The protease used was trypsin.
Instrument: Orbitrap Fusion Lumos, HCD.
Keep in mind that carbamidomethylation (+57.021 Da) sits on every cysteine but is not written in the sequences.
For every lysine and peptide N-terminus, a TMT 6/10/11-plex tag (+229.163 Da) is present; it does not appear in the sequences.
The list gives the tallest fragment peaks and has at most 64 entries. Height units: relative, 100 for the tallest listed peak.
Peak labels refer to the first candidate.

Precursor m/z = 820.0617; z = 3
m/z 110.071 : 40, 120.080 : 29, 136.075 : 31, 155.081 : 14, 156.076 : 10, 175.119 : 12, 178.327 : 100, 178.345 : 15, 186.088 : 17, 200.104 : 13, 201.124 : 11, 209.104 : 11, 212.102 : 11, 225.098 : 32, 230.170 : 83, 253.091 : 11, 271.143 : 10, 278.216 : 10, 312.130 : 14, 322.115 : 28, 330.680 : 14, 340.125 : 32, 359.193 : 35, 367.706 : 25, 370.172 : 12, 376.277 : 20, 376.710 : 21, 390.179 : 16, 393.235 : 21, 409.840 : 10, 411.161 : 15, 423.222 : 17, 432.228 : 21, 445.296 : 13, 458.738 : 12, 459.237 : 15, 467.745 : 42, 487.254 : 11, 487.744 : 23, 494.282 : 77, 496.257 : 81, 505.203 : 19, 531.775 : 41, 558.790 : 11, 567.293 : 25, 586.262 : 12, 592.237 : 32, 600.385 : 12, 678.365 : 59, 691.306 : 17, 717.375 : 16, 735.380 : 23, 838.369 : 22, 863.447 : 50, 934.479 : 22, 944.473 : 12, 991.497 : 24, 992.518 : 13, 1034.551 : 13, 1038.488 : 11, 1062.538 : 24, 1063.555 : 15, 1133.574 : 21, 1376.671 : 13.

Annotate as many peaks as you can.
- 110.07: immonium H
- 120.08: immonium F
- 136.08: immonium Y
- 200.10: int AGA
- 230.17: intact tag
- 322.12: int SN[Deamidated]H-18
- 340.13: int SN[Deamidated]H
- 370.17: int PSGQ
- 390.18: y(3)
- 393.24: b(1)
- 411.16: int SN[Deamidated]HA
- 494.28: b(2)
- 505.20: y(4)
- 592.24: y(5)
- 678.37: b(4)
- 691.31: y(6)
- 717.38: b(5)-18
- 735.38: b(5)
- 838.37: y(7)
- 863.45: b(6)
- 934.48: b(7)
- 991.50: b(8)
- 1034.55: a(9)
- 1038.49: y(9)
- 1062.54: b(9)
- 1133.57: b(10)

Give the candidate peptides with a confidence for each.
YTPSGQAGAAASESLFVSN[Deamidated]HAY, 0.99

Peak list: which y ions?
y3, y4, y5, y6, y7 and y9.

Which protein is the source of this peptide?
Fructose-bisphosphate aldolase A (ALDOA, P04075), residues 343 to 364.

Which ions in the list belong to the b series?
b1, b2, b4, b5, b6, b7, b8, b9 and b10.

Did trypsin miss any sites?
Missed sites: 0.